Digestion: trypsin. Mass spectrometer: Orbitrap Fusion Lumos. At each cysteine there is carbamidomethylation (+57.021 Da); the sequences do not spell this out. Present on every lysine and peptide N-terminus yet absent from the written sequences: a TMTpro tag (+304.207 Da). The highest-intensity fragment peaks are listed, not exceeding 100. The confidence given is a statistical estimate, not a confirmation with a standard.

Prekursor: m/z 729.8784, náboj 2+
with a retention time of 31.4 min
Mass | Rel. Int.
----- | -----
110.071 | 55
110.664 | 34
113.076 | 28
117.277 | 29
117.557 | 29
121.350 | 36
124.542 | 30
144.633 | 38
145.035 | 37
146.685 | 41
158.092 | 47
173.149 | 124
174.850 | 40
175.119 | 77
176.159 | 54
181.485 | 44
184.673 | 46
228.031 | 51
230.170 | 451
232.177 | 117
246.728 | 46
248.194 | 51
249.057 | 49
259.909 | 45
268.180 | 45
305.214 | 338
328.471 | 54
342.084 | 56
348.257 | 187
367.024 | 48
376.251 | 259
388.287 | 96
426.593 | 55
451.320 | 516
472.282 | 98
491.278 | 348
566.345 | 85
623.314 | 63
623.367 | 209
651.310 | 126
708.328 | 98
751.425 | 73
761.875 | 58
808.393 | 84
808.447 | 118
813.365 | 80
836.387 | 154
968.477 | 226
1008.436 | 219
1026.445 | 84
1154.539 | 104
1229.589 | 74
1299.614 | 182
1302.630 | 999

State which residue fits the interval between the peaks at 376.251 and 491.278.
The step is 115.027; aspartate (D) has residue mass 115.027 and matches it.

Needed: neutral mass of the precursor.
1457.742 Da, where the mass equals 2 times (m/z − 1.00728).

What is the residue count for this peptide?
Residues: 8.

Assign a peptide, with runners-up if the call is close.
ADCGQGDK (secure)

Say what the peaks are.
305.214 → intact tag
348.257 → a1
376.251 → b1
451.320 → y1
491.278 → b2
566.345 → y2
623.314 → a3
623.367 → y3
651.310 → b3
708.328 → b4
751.425 → y4
808.393 → a5
808.447 → y5
836.387 → b5
968.477 → y6
1008.436 → b7

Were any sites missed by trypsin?
Count: 0.